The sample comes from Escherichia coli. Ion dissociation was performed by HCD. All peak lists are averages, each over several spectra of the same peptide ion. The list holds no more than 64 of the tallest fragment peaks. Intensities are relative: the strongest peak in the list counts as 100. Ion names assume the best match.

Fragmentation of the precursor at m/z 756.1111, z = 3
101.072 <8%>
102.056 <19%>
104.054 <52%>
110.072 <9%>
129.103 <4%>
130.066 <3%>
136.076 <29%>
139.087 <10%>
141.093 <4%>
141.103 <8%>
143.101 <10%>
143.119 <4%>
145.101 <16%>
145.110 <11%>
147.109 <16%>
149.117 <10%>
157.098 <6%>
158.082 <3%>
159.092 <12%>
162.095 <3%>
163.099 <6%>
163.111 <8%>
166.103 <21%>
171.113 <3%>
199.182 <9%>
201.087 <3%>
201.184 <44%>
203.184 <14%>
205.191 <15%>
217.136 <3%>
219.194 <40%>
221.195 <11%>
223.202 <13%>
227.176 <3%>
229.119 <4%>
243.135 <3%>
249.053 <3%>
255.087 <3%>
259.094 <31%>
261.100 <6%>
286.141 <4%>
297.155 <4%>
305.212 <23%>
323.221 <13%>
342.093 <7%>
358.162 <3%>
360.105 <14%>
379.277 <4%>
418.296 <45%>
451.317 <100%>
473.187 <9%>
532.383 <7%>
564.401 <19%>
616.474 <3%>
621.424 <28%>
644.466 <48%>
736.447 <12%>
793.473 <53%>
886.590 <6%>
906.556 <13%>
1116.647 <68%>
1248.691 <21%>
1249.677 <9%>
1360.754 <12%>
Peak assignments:
imm E: 102.056
imm M: 104.054
int. IG-CO: 143.119
int. IG: 171.113
int. LL-CO: 199.182
int. LL: 227.176
int. IE: 243.135
int. IGD: 286.141
whole tag: 305.212
int. EDD-H2O: 342.093
int. IED: 358.162
int. EDD: 360.105
b1: 418.296
y1: 451.317
int. IEDD: 473.187
y2: 564.401
a3: 616.474
y3: 621.424
b3: 644.466
y4: 736.447
y5: 793.473
b5: 886.590
y6: 906.556
b7: 1116.647
y9-NH3: 1248.691
y9-NH3 iso1: 1249.677
b9: 1360.754
Assignment: (+304.21)-ILLIEDDMLIGDGIK(+304.21)
How sure: firm
Other candidates: none
Modified residues: an iTRAQ 8-plex tag on the N-terminus and an iTRAQ 8-plex tag on K15
Theoretical neutral mass: 2265.3115 Da
Intensity explained: 59%
Source protein: Transcriptional regulatory protein QseB (qseB, P52076)
Position in protein: 3-17
Residues whose order the peaks leave open: I4-E5, M8-L9